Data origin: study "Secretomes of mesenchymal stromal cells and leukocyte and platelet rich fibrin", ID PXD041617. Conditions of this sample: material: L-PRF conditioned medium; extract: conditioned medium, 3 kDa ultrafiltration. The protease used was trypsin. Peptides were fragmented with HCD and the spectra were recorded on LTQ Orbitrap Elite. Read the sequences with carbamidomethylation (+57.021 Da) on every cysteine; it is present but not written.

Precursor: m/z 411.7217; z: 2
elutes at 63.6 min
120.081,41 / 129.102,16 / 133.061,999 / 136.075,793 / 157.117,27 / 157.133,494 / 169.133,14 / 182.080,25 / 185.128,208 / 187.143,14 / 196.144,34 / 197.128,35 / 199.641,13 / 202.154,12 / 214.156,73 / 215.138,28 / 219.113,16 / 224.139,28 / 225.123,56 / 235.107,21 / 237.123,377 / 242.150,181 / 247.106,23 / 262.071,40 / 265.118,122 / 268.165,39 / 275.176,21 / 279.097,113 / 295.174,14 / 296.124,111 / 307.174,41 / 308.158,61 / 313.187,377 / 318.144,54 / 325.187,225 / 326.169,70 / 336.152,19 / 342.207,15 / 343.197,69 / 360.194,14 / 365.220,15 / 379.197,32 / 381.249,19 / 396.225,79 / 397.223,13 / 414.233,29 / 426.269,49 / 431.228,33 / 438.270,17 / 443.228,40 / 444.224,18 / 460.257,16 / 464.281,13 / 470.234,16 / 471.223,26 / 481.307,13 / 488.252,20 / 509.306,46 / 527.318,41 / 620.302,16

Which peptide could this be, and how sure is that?
AIQLTYN [very likely]

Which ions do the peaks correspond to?
133.06 y1; 136.08 immonium Y; 157.13 a2; 185.13 b2; 187.14 LT-CO internal; 197.13 LT-H2O internal; 214.16 IQ-CO internal; 215.14 LT internal; 237.12 TY-CO internal; 242.15 IQ internal; 247.11 TY-H2O internal; 265.12 TY internal; 279.10 y2-NH3; 295.17 b3-H2O; 296.12 y2; 313.19 b3; 325.19 QLT-H2O internal; 343.20 QLT internal; 426.27 b4; 509.31 b5-H2O; 527.32 b5; 620.30 y5-H2O

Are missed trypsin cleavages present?
Missed cleavages: none.

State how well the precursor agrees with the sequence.
Calculated m/z: 411.7214; error: +0.6 ppm.